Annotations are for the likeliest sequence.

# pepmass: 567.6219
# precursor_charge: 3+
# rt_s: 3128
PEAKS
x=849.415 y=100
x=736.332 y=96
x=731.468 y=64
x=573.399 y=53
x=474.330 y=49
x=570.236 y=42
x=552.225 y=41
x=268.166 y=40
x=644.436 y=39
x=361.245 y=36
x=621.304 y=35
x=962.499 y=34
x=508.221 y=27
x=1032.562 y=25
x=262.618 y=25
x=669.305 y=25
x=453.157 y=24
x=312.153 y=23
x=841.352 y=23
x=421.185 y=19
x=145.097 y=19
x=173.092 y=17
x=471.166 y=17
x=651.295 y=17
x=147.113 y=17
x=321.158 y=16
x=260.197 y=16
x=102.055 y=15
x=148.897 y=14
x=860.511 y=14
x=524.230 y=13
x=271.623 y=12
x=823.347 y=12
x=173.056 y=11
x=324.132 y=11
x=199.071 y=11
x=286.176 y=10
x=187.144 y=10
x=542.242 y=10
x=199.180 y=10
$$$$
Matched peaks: 147.113 (y1), 260.197 (y2), 361.245 (y3), 474.330 (y4), 573.399 (y5), 644.436 (y6), 731.468 (y7), 860.511 (y8), 1032.562 (y10), 324.132 (b3), 471.166 (b4), 570.236 (b5), 669.305 (b6), 841.352 (b8), 421.185 (b8++), 453.157 (b4-H2O), 552.225 (b5-H2O), 651.295 (b6-H2O), 823.347 (b8-H2O), 102.055 (a1), 542.242 (a5), 173.056 (int(GD))
Shortlist:
  EGHM[+15.9949]VVGDESAVITLK (confidence 0.99)
Elemental formula: C72H121N19O26S
Calculated monoisotopic mass: 1699.8451 Da
Share of listed intensity explained: 53%
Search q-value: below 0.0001
Order not shown by the fragments: E1-H3, G7-D8

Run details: Sample source (organism): Toxoplasma gondii ME49. Sample conditions: strain: ME49; extract: in-gel tryptic digest. Protein digestion was performed with trypsin. The instrument in this experiment was Orbitrap Eclipse.